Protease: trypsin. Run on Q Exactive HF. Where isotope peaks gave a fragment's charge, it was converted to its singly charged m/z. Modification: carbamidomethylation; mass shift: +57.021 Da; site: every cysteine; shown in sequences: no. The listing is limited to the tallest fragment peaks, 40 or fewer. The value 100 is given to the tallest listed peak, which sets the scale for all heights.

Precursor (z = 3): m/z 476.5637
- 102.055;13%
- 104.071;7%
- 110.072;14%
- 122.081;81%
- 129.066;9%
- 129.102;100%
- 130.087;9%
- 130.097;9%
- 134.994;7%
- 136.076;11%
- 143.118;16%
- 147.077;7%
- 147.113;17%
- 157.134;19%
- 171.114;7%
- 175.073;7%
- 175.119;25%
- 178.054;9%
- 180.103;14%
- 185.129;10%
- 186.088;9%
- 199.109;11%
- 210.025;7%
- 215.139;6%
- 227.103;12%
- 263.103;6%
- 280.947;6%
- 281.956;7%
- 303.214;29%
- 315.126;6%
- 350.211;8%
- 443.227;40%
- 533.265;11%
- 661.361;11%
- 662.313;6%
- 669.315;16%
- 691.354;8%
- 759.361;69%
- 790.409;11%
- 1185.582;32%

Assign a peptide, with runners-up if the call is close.
KGQEPEPEDDKR
Estimated confidence: 99%

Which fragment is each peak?
imm E 102.055, y1 175.119, y2 303.214, b4 443.227, y4 533.265, y5 662.313, b6 669.315, y6 759.361

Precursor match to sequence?
The m/z should be 476.5636 in theory, so the error is +0.3 ppm.

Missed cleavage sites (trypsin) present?
Missed cleavage count: 2; located after K1 and K11.

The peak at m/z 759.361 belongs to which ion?
At m/z 759.361 the ion is y6, which denotes the last 6 residues (PEDDKR), charge 1+.

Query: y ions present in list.
y1, y2, y4, y5 and y6.